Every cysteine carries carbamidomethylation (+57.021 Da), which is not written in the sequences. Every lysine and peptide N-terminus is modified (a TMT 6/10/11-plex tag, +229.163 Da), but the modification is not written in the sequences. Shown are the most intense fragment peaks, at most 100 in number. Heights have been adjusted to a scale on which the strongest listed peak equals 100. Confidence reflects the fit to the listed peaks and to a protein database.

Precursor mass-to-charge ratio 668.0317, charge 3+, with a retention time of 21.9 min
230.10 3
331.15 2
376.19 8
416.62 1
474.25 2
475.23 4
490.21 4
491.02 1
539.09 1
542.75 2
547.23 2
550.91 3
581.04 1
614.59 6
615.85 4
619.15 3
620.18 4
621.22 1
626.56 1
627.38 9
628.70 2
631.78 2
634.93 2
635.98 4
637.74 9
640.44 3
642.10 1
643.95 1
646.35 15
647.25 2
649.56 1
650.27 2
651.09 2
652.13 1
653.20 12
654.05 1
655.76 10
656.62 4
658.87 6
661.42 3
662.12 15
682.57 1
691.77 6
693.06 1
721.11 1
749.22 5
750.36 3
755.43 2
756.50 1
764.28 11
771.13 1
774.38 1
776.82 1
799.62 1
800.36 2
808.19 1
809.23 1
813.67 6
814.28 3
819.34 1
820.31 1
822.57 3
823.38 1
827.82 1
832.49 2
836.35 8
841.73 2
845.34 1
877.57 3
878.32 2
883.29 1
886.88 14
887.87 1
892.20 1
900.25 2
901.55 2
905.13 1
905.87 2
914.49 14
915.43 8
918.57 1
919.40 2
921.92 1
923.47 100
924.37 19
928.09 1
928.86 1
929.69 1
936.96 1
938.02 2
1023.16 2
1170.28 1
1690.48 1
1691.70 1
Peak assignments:
ion	m/z
y1+ +K	376.19
y2+ +V	475.23
y3+ +K	832.49
y4++ +F	490.21
y6++ +CN	627.38
y7++ +E	691.77
y9++ +CE	836.35
b3+ +TCE	620.18
b4+ +E	749.22
b6+ +CN	1023.16
b8++ +FK	764.28
b9++ +V	813.67
b8-H2O++	755.43
precursor-H2O+++	662.12
b3+ M+1	621.22
b4+ M+1	750.36
Candidate: TCEECNFKVK, probability 0.99
Modifications: only the fixed ones | Chemical formula: C78[13C]12H147N18[15N]3O25S2 | Calculated monoisotopic mass: 2001.0632 Da | Precursor error: +5.0 ppm | Matched intensity: 22% | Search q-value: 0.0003 | Observed mass: 2001.073 Da

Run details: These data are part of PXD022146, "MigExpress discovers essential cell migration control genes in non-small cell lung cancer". Organism of origin: Homo sapiens. Experimental condition: material: cultured cells (cell lysate); medium: RPMI with 10% FBS. The protease here was trypsin. How were the spectra acquired? On Orbitrap Fusion Lumos, using CID. Fragment tolerance: 0.5 m/z.